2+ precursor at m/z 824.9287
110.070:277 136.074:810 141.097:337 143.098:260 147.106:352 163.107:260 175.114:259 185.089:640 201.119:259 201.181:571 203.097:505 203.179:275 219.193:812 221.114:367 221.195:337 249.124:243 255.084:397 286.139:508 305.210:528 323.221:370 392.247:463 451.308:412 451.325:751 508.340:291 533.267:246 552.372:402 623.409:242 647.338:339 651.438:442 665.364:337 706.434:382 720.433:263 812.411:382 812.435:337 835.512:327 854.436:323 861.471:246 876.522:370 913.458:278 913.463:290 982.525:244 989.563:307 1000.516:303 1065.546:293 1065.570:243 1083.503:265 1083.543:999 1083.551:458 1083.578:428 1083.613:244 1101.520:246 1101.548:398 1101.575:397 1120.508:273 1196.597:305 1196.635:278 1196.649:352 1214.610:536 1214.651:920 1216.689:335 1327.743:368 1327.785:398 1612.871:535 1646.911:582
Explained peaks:
m/z 221.114: y2
m/z 392.247: b1
m/z 647.338: b3-H2O
m/z 665.364: b3
m/z 812.435: b4
m/z 913.463: b5
m/z 982.525: b6-H2O
m/z 1000.516: b6
m/z 1083.543: b7-H2O
m/z 1101.548: b7
m/z 1196.635: b8-H2O
m/z 1214.651: b8
m/z 1327.743: b9
Interpretation: [iTRAQ8plex]-SWSFTSTLITTT
Match confidence: very strong, 99%
Calculated mass: 1647.8663 Da
Explained intensity: 22%
Bonds covered: 9 of 11
Measured neutral mass: 1647.843 Da
Peptide ends: one end was not made by the enzyme

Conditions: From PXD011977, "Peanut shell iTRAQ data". The sample under study is from Arachis hypogaea. Conditions of this sample: run type: fraction series; material: shell; extract: high-pH reversed-phase peptide fraction; itraq channels: mixed treatment conditions. The proteins had been digested by trypsin. MS instrument: TripleTOF 5600.